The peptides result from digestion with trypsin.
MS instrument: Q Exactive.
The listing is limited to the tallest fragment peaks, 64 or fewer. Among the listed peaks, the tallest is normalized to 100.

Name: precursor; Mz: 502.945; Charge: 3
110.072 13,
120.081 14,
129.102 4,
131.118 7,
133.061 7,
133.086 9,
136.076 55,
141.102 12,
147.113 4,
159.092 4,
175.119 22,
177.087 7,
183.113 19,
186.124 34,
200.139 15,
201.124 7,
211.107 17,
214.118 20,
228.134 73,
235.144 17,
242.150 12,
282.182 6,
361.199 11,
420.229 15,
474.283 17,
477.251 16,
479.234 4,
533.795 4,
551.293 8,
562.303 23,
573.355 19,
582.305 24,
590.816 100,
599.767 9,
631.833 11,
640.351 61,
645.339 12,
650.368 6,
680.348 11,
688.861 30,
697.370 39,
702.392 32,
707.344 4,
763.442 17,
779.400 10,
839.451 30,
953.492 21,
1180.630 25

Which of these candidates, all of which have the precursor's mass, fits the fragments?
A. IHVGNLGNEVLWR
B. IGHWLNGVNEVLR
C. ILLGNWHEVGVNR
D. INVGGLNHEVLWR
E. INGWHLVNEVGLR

Best fit: D
Matches (b and y ions) = 6 for A, 3 for B, 2 for C, 16 for D and 5 for E.

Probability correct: 99%
Marked peaks:
y10 2+ 590.816
b2 228.134
y11 2+ 640.351
y12 2+ 697.370
NV-CO internal 186.124
y5 702.392
y12-NH3 2+ 688.861
y6 839.451
y10 1180.630
y10-NH3 2+ 582.305
y9 2+ 562.303
y1 175.119
y7 953.492
NV internal 214.118
y4 573.355
b2-NH3 211.107
y3 474.283
y7 2+ 477.251
a2 200.139
y6 2+ 420.229
immonium H 110.072
y2 361.199
y11-NH3 2+ 631.833
b7-H2O 650.368
immonium W 159.092
y8 2+ 533.795